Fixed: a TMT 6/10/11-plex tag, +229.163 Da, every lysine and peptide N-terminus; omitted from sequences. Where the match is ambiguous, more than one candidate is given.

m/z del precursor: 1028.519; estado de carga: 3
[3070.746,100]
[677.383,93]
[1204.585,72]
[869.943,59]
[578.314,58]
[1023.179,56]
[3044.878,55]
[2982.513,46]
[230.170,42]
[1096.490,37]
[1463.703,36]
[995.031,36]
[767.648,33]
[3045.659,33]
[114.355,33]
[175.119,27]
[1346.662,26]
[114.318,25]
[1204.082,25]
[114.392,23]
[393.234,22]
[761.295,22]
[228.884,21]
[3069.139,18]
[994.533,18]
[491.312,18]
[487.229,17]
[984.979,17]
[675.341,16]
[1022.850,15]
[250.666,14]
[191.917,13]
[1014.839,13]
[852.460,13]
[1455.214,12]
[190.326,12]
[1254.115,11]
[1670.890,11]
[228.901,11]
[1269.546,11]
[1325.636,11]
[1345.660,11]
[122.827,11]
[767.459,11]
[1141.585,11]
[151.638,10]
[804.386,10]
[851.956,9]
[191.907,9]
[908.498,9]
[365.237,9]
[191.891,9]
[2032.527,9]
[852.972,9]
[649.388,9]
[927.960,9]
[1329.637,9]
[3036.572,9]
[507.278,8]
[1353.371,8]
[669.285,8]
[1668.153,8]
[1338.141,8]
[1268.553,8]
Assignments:
  175.119 y1 +R
  675.341 y6
  804.386 y7 +E
  1096.490 y9 +YE
  869.943 y13(2+)
  1204.082 y19(2+)
  393.234 b1 +Y
  507.278 b2 +N
  578.314 b3 +A
  677.383 b4 +V
  1345.660 b10
  851.956 b11(2+) +K
  908.498 b12(2+) +L
  994.533 b14(2+) +GD
  1455.214 b22(2+)
  365.237 a1
  649.388 a4
  1022.850 precursor-NH3(3+)
  669.285 internal PNVEND
  230.170 tag ion
  852.460 b11(2+) 13C
  995.031 b14(2+) 13C
Proposed peptides:
1. YNAVPNVENDKLGDYEESGINER - secure
Chemical formula: C127[13C]8H209N33[15N]2O47
Calculated monoisotopic mass: 3082.5249 Da
Explained intensity: 38%
Backbone bonds with an ion: 11 of 22
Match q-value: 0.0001
Residues the ladder does not order: P5-D10, G13-D14, Y15-E16, S18-E22

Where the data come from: Organism(s): Lacticaseibacillus rhamnosus. The sample: strain: BS-Pro-8 (KCTC 15876BP); material: bacterial vesicles (extracellular vesicles and cell-derived vesicles, pooled); method: TMT 6-plex, nano-LC C18, Orbitrap Exploris 480; tmt channels: extracellular vesicles and cell-derived vesicles. Protease for the digest: trypsin. Peptide fragmentation: HCD.